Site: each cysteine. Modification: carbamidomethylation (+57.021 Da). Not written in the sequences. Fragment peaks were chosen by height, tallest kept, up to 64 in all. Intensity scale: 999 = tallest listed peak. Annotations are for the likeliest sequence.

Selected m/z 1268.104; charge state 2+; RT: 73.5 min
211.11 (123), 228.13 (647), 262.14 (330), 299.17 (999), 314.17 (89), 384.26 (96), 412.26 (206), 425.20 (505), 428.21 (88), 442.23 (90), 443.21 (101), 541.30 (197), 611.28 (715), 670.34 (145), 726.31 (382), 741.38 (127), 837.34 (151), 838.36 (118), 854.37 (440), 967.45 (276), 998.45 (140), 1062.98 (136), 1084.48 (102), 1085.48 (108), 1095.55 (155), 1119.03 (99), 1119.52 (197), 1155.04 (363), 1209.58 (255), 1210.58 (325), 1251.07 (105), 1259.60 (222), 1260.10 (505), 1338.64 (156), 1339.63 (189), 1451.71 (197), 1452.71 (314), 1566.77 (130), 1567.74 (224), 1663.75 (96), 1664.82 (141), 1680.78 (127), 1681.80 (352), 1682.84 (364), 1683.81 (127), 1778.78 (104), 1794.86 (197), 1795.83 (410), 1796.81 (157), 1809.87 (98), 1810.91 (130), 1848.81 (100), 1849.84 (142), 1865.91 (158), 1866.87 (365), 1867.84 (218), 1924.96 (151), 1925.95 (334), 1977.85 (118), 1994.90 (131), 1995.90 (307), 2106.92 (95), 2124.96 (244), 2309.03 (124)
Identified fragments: {"262.14": "y2", "425.20": "y3", "611.28": "y4", "726.31": "y5", "854.37": "y6", "967.45": "y7", "1095.55": "y8", "1209.58": "y9", "1338.64": "y10", "1451.71": "y11", "1566.77": "y12", "1680.78": "y13", "1794.86": "y14", "1994.90": "y16", "1119.03": "y18^2", "228.13": "b2", "299.17": "b3", "412.26": "b4", "541.30": "b5", "670.34": "b6", "741.38": "b7", "1084.48": "b10", "1809.87": "b16", "1924.96": "b17", "837.34": "y6-17", "1663.75": "y13-17", "1848.81": "y15-17", "1977.85": "y16-17", "2106.92": "y17-17", "211.11": "b2-17", "1664.82": "b15-17", "384.26": "a4", "1259.60": "precursor-17^2", "314.17": "int. ALE", "442.23": "int. QALE", "443.21": "int. ALEE", "1085.48": "b10 M+1", "1119.52": "y18^2 M+1", "1210.58": "y9 M+1", "1260.10": "precursor-17^2 M+1", "1452.71": "y11 M+1", "1995.90": "y16 M+1"}
Putative peptide: VQALEEANNDLENKIQDWYDK [99%]
Mods: none
Elemental formula: C110H167N29O40
Protein match: Keratin, type I cytoskeletal 9 (KRT9, P35527)
Taxon: Homo sapiens
Observed mass: 2534.193 Da

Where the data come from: Organism of origin: Mus musculus. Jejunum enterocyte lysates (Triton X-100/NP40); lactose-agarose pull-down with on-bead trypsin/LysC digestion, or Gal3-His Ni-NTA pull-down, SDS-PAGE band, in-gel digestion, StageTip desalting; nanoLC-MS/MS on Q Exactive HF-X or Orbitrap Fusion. Conditions of this sample: strain: C57BL/6; material: jejunum enterocytes. The digestion used trypsin. Which fragmentation method? HCD.